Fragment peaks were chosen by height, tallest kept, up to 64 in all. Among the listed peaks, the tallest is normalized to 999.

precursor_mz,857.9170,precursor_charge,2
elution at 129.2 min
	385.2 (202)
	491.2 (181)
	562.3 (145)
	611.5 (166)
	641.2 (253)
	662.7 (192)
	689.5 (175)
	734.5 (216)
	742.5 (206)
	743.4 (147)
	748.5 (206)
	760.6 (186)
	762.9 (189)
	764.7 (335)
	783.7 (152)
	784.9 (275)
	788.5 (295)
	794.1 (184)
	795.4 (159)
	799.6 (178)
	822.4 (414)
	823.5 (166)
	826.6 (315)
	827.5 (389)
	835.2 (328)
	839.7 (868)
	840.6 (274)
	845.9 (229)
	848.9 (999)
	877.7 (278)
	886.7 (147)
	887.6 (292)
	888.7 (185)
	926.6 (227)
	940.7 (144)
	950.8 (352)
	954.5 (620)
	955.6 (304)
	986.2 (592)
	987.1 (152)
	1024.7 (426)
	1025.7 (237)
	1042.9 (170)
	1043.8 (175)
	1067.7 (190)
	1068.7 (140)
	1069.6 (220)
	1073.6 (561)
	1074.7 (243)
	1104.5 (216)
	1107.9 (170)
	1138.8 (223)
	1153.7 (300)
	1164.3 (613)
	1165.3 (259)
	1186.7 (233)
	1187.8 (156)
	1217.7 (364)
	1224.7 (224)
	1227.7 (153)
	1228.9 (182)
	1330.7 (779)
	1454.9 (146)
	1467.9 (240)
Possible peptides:
1. [-17.0265]-QTMFAEFEHLIHTK - 99%
PTMs: cyclisation to pyroglutamate on the N-terminus
Molecular formula: C79H115N19O22S
Share of listed intensity explained: 28%
Bonds covered: 9 of 13
Protein match: Oligopeptidase PepF (pepF, O31605)
Observed mass: 1713.819 Da
Order not shown by the fragments: Q1-F4, T13-K14
Fragment annotation:
- 848.9: prec-H2O²⁺
- 1330.7: b11
- 1024.7: y8
- 1217.7: b10
- 1153.7: y9
- 877.7: y7
- 1467.9: b12
- 1025.7: y8 M+1
- 1224.7: y10
- 1104.5: b9
- 748.5: y6
- 385.2: y3
- 491.2: b4
- 611.5: y5
- 562.3: b5

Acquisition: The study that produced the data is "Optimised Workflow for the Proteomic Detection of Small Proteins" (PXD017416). The analysed material came from Bacillus subtilis subsp. subtilis str. 168. Sample details: strain: 168 trp+; material: cells; extract: trypsin digest; method: LTQ Orbitrap Elite, CID. The enzyme used for digestion was trypsin. These are CID spectra. MS2 resolution: low (0.5 m/z tolerance).